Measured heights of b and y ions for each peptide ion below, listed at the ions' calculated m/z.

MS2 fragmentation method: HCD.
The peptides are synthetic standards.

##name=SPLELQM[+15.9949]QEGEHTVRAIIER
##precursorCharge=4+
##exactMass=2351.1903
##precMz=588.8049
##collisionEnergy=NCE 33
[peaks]
640.857 → 999 <y11^2+>
705.378 → 632 <y12^2+>
769.408 → 525 <y13^2+>
842.925 → 330 <y14^2+>
175.119 → 266 <y1>
185.092 → 261 <b2>
547.825 → 258 <y9^2+>
427.219 → 200 <b4>
668.361 → 179 <b6>
685.681 → 118 <y17^3+>
298.176 → 115 <b3>
642.667 → 104 <y16^3+>
562.286 → 95 <y14^3+>
612.346 → 90 <y10^2+>
604.972 → 90 <y15^3+>
479.296 → 87 <y8^2+>
723.376 → 77 <y18^3+>
427.574 → 70 <y11^3+>
540.303 → 62 <b5>
365.552 → 54 <y9^3+>
END

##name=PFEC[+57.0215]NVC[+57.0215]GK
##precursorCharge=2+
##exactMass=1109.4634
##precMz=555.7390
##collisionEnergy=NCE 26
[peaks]
866.349 → 999 <y7>
1013.418 → 588 <y8>
245.128 → 468 <b2>
737.307 → 350 <y6>
364.165 → 245 <y3>
374.171 → 178 <b3>
204.134 → 176 <y2>
507.213 → 117 <y8^2+>
577.276 → 106 <y5>
747.313 → 93 <b6>
907.344 → 65 <b7>
463.233 → 56 <y4>
534.202 → 52 <b4>
648.245 → 46 <b5>
147.113 → 43 <y1>
964.365 → 10 <b8>
433.678 → 7 <y7^2+>
END

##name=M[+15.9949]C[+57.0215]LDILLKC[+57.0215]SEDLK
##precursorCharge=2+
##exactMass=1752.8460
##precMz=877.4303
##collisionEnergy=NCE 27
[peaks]
260.197 → 999 <y2>
536.184 → 773 <b4>
1105.592 → 723 <y9>
992.508 → 713 <y8>
879.424 → 677 <y7>
308.073 → 548 <b2>
751.329 → 520 <y6>
421.157 → 460 <b3>
762.352 → 395 <b6>
1333.703 → 373 <y11>
1494.664 → 338 <b12>
1218.676 → 334 <y10>
649.268 → 326 <b5>
875.437 → 297 <b7>
147.113 → 286 <y1>
747.836 → 256 <b12^2+>
1446.787 → 225 <y12>
591.298 → 196 <y5>
375.224 → 185 <y3>
723.897 → 128 <y12^2+>
803.913 → 114 <y13^2+>
804.378 → 69 <b13^2+>
1379.637 → 63 <b11>
609.842 → 42 <y10^2+>
END

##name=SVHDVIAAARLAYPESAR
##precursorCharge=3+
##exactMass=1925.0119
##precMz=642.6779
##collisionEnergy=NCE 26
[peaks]
801.934 → 999 <y15^2+>
694.886 → 538 <y13^2+>
744.420 → 449 <y14^2+>
870.463 → 448 <y16^2+>
638.344 → 331 <y12^2+>
324.167 → 250 <b3>
538.262 → 184 <b5>
439.194 → 157 <b4>
602.825 → 111 <y11^2+>
559.283 → 75 <y5>
187.108 → 61 <b2>
651.346 → 60 <b6>
906.468 → 49 <y8>
684.375 → 47 <b13^2+>
722.347 → 44 <y6>
175.119 → 44 <y1>
333.188 → 43 <y3>
567.307 → 41 <y10^2+>
567.325 → 41 <b11^2+>
793.384 → 19 <y7>
510.783 → 14 <b10^2+>
280.145 → 13 <y5^2+>
531.788 → 13 <y9^2+>
END

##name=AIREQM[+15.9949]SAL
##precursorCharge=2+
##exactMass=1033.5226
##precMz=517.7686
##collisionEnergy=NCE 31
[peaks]
598.331 → 999 <b5>
832.398 → 969 <b7>
903.435 → 850 <b8>
132.102 → 778 <y1>
745.366 → 730 <b6>
373.187 → 648 <b6^2+>
203.139 → 471 <y2>
416.703 → 408 <b7^2+>
341.230 → 234 <b3>
850.409 → 230 <y7>
470.272 → 198 <b4>
299.669 → 192 <b5^2+>
185.128 → 170 <b2>
290.171 → 68 <y3>
437.206 → 36 <y4>
END

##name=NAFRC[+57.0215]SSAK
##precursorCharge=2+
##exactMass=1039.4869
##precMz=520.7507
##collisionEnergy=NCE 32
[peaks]
147.113 → 999 <y1>
894.389 → 722 <b8>
823.352 → 457 <b7>
855.414 → 326 <y7>
463.729 → 317 <y8^2+>
218.150 → 271 <y2>
186.087 → 212 <b2>
708.346 → 144 <y6>
428.211 → 109 <y7^2+>
736.320 → 105 <b6>
552.245 → 84 <y5>
305.182 → 76 <y3>
489.257 → 67 <b4>
392.214 → 66 <y4>
245.132 → 51 <b4^2+>
END

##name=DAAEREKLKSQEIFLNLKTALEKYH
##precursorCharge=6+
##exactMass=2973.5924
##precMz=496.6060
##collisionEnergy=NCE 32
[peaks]
156.077 → 999 <y1>
608.838 → 286 <y10^2+>
665.380 → 228 <y11^2+>
738.914 → 190 <y12^2+>
319.140 → 186 <y2>
187.071 → 178 <b2>
861.446 → 144 <y7>
689.362 → 117 <y5>
495.274 → 115 <y8^2+>
576.278 → 105 <y4>
551.816 → 101 <y9^2+>
693.355 → 99 <b12^2+>
447.235 → 98 <y3>
760.399 → 82 <y6>
431.227 → 72 <y7^2+>
492.945 → 67 <y12^3+>
749.897 → 57 <b13^2+>
823.431 → 54 <b14^2+>
989.541 → 52 <y8>
443.922 → 42 <y11^3+>
END

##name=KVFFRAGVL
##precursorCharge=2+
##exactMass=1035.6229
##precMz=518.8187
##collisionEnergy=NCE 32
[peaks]
809.467 → 999 <y7>
908.535 → 505 <y8>
662.398 → 136 <y6>
132.102 → 68 <y1>
228.171 → 51 <b2>
515.330 → 33 <y5>
453.271 → 31 <b8^2+>
905.536 → 27 <b8>
806.467 → 15 <b7>
403.737 → 12 <b7^2+>
375.239 → 10 <b3>
END

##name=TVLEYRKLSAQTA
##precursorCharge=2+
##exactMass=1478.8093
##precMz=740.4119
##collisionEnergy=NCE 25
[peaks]
201.123 → 999 <b2>
640.354 → 950 <y11^2+>
645.364 → 761 <b11^2+>
695.888 → 660 <b12^2+>
1003.594 → 490 <b8>
718.409 → 487 <y7>
1279.700 → 303 <y11>
1037.574 → 283 <y9>
314.207 → 282 <b3>
1161.663 → 257 <b10>
1090.625 → 253 <b9>
319.161 → 246 <y3>
443.250 → 209 <b4>
1166.616 → 204 <y10>
477.230 → 195 <y5>
191.103 → 190 <y2>
519.291 → 165 <y9^2+>
762.414 → 151 <b6>
890.509 → 132 <b7>
583.812 → 124 <y10^2+>
545.816 → 99 <b9^2+>
1289.721 → 98 <b11>
390.198 → 91 <y4>
689.888 → 89 <y12^2+>
874.510 → 74 <y8>
581.335 → 57 <b10^2+>
END

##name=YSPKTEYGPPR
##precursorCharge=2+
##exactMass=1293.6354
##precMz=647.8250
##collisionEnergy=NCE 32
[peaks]
522.777 → 999 <y9^2+>
819.400 → 573 <y7>
566.293 → 233 <y10^2+>
1044.547 → 215 <y9>
589.309 → 197 <y5>
718.352 → 164 <y6>
426.246 → 135 <y4>
474.251 → 127 <y8^2+>
947.495 → 114 <y8>
251.103 → 67 <b2>
369.224 → 65 <y3>
175.119 → 30 <y1>
272.172 → 28 <y2>
577.298 → 20 <b5>
1131.579 → 14 <y10>
706.341 → 13 <b6>
926.425 → 7 <b8>
476.250 → 7 <b4>
869.404 → 4 <b7>
END

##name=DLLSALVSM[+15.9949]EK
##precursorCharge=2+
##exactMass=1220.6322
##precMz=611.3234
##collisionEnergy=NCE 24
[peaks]
880.444 → 999 <y8>
229.118 → 929 <b2>
342.202 → 568 <b3>
510.223 → 523 <y4>
609.291 → 452 <y5>
793.412 → 420 <y7>
722.375 → 410 <y6>
993.529 → 312 <y9>
497.268 → 209 <y9^2+>
147.113 → 188 <y1>
613.356 → 138 <b6>
500.271 → 121 <b5>
429.234 → 116 <b4>
423.191 → 101 <y3>
397.210 → 90 <y7^2+>
END

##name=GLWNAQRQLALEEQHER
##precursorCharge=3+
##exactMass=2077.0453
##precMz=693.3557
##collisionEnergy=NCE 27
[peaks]
861.438 → 999 <y14^2+>
954.477 → 868 <y15^2+>
954.490 → 868 <b8>
827.364 → 706 <y6>
940.448 → 666 <y7>
1011.485 → 535 <y8>
804.416 → 516 <y13^2+>
698.322 → 498 <y5>
569.809 → 389 <b10^2+>
768.898 → 339 <y12^2+>
477.749 → 314 <b8^2+>
534.291 → 304 <b9^2+>
470.728 → 287 <y7^2+>
569.279 → 282 <y4>
1138.612 → 231 <b10>
441.220 → 225 <y3>
704.868 → 187 <y11^2+>
471.235 → 178 <b4>
304.162 → 168 <y2>
626.352 → 166 <b11^2+>
506.246 → 154 <y8^2+>
175.119 → 150 <y1>
357.192 → 129 <b3>
171.113 → 111 <b2>
690.873 → 98 <b12^2+>
414.186 → 96 <y6^2+>
952.474 → 94 <b16^2+>
887.953 → 92 <b15^2+>
1067.574 → 85 <b9>
542.272 → 74 <b5>
826.432 → 66 <b7>
413.720 → 63 <b7^2+>
1124.569 → 60 <y9>
755.394 → 53 <b13^2+>
562.788 → 36 <y9^2+>
349.664 → 33 <y5^2+>
670.331 → 28 <b6>
1251.696 → 25 <b11>
221.114 → 18 <y3^2+>
285.143 → 18 <y4^2+>
END

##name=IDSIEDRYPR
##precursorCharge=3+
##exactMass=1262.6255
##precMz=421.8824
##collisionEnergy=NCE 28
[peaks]
575.778 → 999 <y9^2+>
518.265 → 629 <y8^2+>
296.172 → 125 <y4^2+>
353.685 → 60 <y5^2+>
229.118 → 48 <b2>
474.749 → 37 <y7^2+>
418.206 → 29 <y6^2+>
272.172 → 13 <y2>
175.119 → 12 <y1>
435.235 → 11 <y3>
316.150 → 4 <b3>
545.264 → 4 <b9^2+>
591.336 → 2 <y4>
835.406 → 1 <y6>
END